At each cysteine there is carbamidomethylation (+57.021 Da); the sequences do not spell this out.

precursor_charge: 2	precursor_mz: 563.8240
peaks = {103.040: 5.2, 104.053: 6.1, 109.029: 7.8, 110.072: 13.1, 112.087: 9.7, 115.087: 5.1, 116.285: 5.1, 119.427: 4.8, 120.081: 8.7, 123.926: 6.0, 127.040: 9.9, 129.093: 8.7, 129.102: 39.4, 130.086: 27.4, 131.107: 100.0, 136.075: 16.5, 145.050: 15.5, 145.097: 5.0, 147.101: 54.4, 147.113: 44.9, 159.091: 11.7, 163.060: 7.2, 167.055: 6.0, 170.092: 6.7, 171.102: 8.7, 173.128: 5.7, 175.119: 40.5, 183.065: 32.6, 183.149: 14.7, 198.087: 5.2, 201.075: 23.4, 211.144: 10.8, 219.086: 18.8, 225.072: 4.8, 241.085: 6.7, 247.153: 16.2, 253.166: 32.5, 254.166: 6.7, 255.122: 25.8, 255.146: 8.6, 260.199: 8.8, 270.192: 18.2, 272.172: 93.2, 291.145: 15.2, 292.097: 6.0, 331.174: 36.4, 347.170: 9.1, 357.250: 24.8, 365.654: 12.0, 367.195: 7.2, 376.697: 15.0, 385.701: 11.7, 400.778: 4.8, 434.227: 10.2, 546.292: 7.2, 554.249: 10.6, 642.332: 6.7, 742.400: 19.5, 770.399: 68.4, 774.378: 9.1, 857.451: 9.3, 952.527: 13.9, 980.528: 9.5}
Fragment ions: y1 at 147.113 | y2 at 260.199 | y3 at 357.250 | y8 at 857.451 | b2 at 270.192 | b6 at 642.332 | b7 at 770.399 | b7^2+ at 385.701 | b8^2+ at 434.227 | b9 at 980.528 | y1-H2O at 129.102 | y1-NH3 at 130.086 | y7-H2O at 742.400 | b2-NH3 at 253.166 | b7-H2O^2+ at 376.697 | imm. M at 104.053 | imm. R-NH3 at 112.087
Putative peptide: LRPGMSQPLK
Est. probability: 98%
Other contenders: none found
Elemental formula: C49H87N15O13S
Calculated monoisotopic mass: 1125.6328 Da
Matched intensity: 33%
Bonds covered: 5 of 9
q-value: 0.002
Observed mass: 1125.633 Da
Residues the ladder does not order: L1-R2, P3-S6

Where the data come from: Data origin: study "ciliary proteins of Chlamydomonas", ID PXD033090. Biological source: Chlamydomonas reinhardtii. Sample details: strain: 21gr (CC-1690, mt+); genotype: wild type; material: cilia. The protease used was trypsin. Fragment spectra were generated by HCD and measured on Q Exactive HF.